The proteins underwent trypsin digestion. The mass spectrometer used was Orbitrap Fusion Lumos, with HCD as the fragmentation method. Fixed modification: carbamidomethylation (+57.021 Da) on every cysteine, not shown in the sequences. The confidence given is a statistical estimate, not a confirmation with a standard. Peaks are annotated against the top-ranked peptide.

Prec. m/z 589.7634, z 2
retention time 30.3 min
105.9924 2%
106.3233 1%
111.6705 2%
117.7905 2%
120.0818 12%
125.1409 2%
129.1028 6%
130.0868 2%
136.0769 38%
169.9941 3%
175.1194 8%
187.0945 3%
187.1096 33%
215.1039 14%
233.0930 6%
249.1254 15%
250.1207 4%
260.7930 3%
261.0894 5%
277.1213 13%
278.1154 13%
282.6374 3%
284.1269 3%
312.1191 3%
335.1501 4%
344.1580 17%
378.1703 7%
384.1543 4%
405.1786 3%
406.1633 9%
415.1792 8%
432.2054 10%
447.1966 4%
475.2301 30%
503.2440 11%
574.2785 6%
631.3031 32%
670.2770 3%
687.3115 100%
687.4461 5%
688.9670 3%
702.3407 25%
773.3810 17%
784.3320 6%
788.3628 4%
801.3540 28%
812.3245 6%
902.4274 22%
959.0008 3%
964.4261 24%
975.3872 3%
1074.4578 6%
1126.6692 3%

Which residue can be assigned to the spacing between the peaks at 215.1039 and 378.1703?
The interval measures 163.0664 and matches tyrosine (Y), residue mass 163.0633.

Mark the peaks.
- 175.12: y(1) +R
- 475.23: y(4) +GQD
- 687.31: y(6) +PD
- 344.16: y(6)++
- 801.35: y(7) +N
- 964.43: y(8) +Y
- 215.10: b(2) +DV
- 378.17: b(3) +Y
- 670.28: y(6)-NH3
- 335.15: y(6)-H2O++
- 784.33: y(7)-NH3
- 187.11: a(2)
- 250.12: internal YN-CO
- 278.12: internal YN
- 384.15: internal NPDG
- 136.08: immonium Y

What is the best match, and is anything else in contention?
DVYNPDGQDR [99%]

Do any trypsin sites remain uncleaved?
Count: 0.

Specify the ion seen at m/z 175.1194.
At m/z 175.1194: y(1), corresponding to the last residue (R), charge 1+.